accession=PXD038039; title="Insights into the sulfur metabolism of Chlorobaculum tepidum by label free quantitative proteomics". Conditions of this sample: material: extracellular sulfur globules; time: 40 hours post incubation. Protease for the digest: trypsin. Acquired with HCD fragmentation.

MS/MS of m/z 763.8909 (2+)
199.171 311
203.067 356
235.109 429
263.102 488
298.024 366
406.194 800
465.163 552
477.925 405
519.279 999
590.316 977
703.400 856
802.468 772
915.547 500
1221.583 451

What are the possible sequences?
SDFDFLVIALGSDK
Est. probability: 0.99

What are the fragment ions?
[(203.067, "b2"), (235.109, "DF-CO internal"), (263.102, "DF internal"), (406.194, "y4"), (465.163, "b4"), (519.279, "y5"), (590.316, "y6"), (703.400, "y7"), (802.468, "y8"), (915.547, "y9")]

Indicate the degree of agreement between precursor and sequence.
From the calculated m/z, 763.8905, an error of +0.5 ppm follows.